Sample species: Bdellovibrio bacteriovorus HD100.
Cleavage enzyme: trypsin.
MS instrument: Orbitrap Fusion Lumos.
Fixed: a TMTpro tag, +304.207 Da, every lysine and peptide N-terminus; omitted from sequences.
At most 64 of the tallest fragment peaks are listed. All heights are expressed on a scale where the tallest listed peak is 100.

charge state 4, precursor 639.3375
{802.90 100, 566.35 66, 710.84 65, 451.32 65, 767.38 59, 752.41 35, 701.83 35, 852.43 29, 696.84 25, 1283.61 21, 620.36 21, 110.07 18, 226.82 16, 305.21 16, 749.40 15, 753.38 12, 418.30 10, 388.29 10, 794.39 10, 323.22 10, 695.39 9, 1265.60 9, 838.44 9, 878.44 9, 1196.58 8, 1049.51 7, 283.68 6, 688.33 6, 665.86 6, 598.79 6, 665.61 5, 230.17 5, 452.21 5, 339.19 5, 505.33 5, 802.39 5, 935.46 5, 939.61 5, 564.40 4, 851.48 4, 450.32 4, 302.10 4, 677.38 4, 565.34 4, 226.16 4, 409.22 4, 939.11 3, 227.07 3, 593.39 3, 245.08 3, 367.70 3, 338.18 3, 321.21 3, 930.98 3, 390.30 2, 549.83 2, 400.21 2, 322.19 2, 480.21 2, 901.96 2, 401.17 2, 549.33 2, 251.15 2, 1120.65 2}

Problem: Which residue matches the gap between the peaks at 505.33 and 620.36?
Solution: For a gap of 115.03, the match is aspartate (D), with residue mass 115.03.

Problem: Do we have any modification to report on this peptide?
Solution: Nope.

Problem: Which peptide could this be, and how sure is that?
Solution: ISDEEGNFSHLAVVGEDK
Estimated confidence: 99%

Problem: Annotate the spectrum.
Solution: 802.90 -> b12++; 566.35 -> y2+; 710.84 -> b10++; 451.32 -> y1+; 767.38 -> b11++; 752.41 -> y4+; 701.83 -> b10-H2O++; 852.43 -> b13++; 1283.61 -> b9+; 620.36 -> b3+; 110.07 -> immonium H; 305.21 -> intact tag; 749.40 -> b4+; 418.30 -> b1+; 794.39 -> b12-NH3++; 695.39 -> y3+; 1265.60 -> b9-H2O+; 878.44 -> b5+; 1196.58 -> b8+; 1049.51 -> b7+; 283.68 -> y2++; 339.19 -> y3-H2O++; 505.33 -> b2+; 935.46 -> b6+; 851.48 -> y5+; 302.10 -> internal GED; 677.38 -> y3-H2O+; 226.16 -> y1++; 409.22 -> internal SHLA; 227.07 -> internal DE-H2O; 245.08 -> internal DE; 367.70 -> y4-H2O++; 338.18 -> internal SHL; 390.30 -> a1+; 322.19 -> internal HLA; 901.96 -> b14++; 401.17 -> internal VGED; 251.15 -> internal HL

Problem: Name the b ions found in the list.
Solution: b1, b2, b3, b4, b5, b6, b7, b8, b9, b10, b11, b12, b13 and b14.

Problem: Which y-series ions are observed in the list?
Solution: y1, y2, y3, y4 and y5.

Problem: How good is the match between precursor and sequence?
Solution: The theoretical m/z is 639.3375, which gives an error of 0.0 ppm.